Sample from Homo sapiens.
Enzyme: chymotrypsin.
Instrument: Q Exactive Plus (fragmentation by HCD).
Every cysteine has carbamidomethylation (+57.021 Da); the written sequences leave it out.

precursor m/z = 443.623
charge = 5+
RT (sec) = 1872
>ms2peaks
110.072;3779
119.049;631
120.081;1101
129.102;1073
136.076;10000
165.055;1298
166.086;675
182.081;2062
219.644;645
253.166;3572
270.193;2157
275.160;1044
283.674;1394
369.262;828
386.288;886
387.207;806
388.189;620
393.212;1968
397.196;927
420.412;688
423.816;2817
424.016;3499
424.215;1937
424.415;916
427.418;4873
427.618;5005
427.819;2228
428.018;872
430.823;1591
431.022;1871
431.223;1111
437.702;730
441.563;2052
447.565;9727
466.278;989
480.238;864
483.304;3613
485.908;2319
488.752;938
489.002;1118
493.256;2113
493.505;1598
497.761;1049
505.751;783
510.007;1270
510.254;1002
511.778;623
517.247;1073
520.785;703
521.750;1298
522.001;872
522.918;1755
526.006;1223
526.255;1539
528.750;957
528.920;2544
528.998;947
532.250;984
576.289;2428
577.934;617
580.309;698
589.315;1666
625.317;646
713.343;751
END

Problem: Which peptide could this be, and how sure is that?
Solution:
  IRVNM(ox)EDLREQTHTRHY, 99%

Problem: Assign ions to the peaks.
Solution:
  136.076 immonium Y
  447.565 y10³⁺
  110.072 immonium H
  483.304 b4
  253.166 b2-NH3
  528.920 y12³⁺
  576.289 y4
  485.908 y11³⁺
  270.193 b2
  182.081 y1
  431.022 p-CH4SO⁵⁺+i
  430.823 p-CH4SO⁵⁺
  431.223 p-CH4SO⁵⁺+2i
  466.278 b4-NH3
  369.262 b3
  713.343 y5
  577.934 y13³⁺

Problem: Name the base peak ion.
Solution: The peak at m/z 136.076 belongs to immonium Y, i.e. the immonium ion of tyrosine.

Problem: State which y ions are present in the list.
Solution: y1, y4, y5, y10, y11, y12 and y13.

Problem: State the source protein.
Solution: Septin-6 (SEPTIN6, Q14141), residues 279 to 295; the same sequence is also encoded elsewhere (other genes: 1).